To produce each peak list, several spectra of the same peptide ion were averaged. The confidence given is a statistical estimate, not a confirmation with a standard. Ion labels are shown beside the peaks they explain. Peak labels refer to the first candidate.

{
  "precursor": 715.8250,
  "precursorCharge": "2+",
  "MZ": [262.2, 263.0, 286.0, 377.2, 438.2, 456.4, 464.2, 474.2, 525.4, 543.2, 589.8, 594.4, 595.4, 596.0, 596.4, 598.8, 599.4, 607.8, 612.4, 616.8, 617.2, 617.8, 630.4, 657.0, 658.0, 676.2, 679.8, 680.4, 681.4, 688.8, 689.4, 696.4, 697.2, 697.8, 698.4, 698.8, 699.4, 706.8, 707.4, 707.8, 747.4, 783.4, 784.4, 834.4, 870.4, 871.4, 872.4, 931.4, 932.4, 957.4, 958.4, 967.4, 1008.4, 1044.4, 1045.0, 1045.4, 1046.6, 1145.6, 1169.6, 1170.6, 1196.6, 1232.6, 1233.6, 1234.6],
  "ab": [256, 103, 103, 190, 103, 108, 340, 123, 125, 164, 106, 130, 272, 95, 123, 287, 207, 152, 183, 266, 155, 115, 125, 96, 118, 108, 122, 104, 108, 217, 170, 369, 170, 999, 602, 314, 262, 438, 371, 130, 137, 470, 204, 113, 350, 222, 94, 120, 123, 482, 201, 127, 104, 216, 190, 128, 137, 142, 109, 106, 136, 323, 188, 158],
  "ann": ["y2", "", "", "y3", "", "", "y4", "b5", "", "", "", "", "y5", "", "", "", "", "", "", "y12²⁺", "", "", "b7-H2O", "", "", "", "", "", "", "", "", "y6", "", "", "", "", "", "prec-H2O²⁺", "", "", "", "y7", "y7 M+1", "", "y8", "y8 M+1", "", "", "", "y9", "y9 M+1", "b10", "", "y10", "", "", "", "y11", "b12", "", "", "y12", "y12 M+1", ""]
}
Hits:
1) VVSTSSSSTMSDSR - very high, 99%
Modified residues: none | Molecular formula: C54H95N17O26S | Theoretical neutral mass: 1429.6355 Da

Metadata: Taxon: Danio rerio. The spectra were recorded with CID fragmentation. Fragment masses are of low resolution, good to about 0.5 m/z.